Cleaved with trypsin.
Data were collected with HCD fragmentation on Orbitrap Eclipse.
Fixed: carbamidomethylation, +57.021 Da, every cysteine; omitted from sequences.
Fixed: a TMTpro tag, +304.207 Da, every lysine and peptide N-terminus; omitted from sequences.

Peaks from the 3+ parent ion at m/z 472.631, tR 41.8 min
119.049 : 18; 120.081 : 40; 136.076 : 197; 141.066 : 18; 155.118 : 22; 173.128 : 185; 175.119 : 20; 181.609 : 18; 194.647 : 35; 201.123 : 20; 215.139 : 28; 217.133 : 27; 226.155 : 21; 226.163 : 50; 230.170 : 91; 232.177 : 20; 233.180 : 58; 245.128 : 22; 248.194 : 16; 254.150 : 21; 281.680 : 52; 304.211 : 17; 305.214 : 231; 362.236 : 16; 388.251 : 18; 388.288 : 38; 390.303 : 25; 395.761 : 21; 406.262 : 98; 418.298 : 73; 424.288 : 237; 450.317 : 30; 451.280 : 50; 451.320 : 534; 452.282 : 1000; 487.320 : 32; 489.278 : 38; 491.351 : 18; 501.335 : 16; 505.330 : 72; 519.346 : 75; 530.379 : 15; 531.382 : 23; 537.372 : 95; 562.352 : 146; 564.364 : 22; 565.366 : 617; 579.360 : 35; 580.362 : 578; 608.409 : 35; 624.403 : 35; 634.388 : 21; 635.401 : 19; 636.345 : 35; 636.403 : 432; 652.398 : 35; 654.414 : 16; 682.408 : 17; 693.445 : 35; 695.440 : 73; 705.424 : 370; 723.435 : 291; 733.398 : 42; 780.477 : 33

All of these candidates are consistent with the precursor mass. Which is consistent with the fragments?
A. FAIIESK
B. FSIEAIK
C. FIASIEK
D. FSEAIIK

C, peptide FIASIEK.

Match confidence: secure
Matched peaks: 452.282 b(1) | 565.366 b(2) | 580.362 y(2) | 451.320 y(1) | 636.403 b(3) | 705.424 b(4)-H2O | 723.435 b(4) | 424.288 a(1) | 305.214 tag ion | 173.128 int(SI-CO) | 562.352 y(2)-H2O | 537.372 a(2) | 695.440 a(4) | 281.680 y(2)-H2O++ | 226.163 y(1)++ | 120.081 immonium F | 693.445 y(3) | 608.409 a(3) | 780.477 y(4) | 201.123 int(SI)